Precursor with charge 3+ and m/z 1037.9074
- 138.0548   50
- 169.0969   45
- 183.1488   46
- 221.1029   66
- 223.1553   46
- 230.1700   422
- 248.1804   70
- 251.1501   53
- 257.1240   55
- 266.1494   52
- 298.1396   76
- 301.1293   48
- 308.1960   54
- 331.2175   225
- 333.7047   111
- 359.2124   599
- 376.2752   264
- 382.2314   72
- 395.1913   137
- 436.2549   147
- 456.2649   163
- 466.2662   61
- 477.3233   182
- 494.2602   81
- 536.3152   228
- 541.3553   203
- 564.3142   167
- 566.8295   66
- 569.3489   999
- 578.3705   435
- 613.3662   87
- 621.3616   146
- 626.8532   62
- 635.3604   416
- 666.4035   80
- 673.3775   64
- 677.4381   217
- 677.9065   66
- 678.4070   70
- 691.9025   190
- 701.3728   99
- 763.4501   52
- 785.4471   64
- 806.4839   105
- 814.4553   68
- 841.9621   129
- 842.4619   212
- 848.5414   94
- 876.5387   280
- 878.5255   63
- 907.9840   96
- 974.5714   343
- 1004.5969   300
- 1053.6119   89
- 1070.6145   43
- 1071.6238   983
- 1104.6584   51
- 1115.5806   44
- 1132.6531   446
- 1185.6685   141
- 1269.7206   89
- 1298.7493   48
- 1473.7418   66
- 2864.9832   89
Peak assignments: 376.28 y1 +K(+229.16) | 477.32 y2 +T | 578.37 y3 +T | 677.44 y4 +V | 806.48 y5 +E | 974.57 y7 +PA | 1071.62 y8 +P | 536.32 y8^2 | 1185.67 y9 +N | 1298.75 y10 +L | 359.21 b1 +(+229.16)-E | 456.26 b2 +P | 569.35 b3 +L | 666.40 b4 +P | 763.45 b5 +P | 876.54 b6 +I | 1004.60 b7 +Q | 1132.65 b8 +Q | 1269.72 b9 +H | 635.36 b9^2 | 691.90 b10^2 +I | 841.96 b12^2 +WN | 1053.61 y8-H2O | 626.85 b9-NH3^2 | 331.22 a1 | 541.36 a3 | 848.54 a6 | 1104.66 a8 | 169.10 int. PA | 223.16 int. HI-CO | 251.15 int. HI | 257.12 int. QQ | 266.15 int. PPA | 298.14 int. PAE | 301.13 int. WN | 308.20 int. PLP | 395.19 int. PPAE | 436.25 int. PPIQ | 494.26 int. PPAEV | 564.31 int. PPIQQ | 701.37 int. PPIQQH | 230.17 cleaved tag | 842.46 b12^2 isotope
Proposed sequence: (+229.16)-EPLPPIQQHIWNMLNPPAEVTTK(+229.16)
Estimated confidence: 0.99
Modified residues: a TMT 6/10/11-plex tag on the N-terminus and a TMT 6/10/11-plex tag on K23 | Precursor mass error: +0.4 ppm | Cleavages seen: 20 of 22 | Organism: Homo sapiens | Neutral mass: 3110.700 Da | Stretches of unproven order: W11-N12, P17-A18

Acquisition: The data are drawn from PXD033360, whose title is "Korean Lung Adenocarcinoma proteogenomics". Sample source (organism): Homo sapiens. Sample conditions: material: lung tissue; clinical group: never-smoker lung adenocarcinoma without EGFR or ALK alteration; extract: tryptic peptides, high-pH reversed-phase fraction, global proteome; fraction: 17. The enzyme used for digestion was trypsin. MS2 spectra: HCD, acquired on Q Exactive.